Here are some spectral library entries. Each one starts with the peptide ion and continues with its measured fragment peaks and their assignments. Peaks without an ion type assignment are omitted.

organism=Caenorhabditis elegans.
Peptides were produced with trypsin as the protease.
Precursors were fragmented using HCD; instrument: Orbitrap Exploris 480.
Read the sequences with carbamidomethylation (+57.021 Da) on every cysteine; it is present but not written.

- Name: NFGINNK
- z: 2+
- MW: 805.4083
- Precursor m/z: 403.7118
# mz	Abundance	ion
120.08	1000	Imm-F
129.10	506	y1-H2O
130.09	148	y1-NH3
143.12	55	internal GI-CO
147.11	319	y1
171.11	73	internal GI
229.09	71	internal NN
234.12	950	a2
244.13	77	y2-NH3
245.09	49	b2-NH3
261.15	150	y2
262.12	113	b2
346.69	87	y6++
358.17	116	y3-NH3
375.20	354	y3
488.28	163	y4
528.27	55	y5-NH3
545.30	853	y5
Est. probability: 99%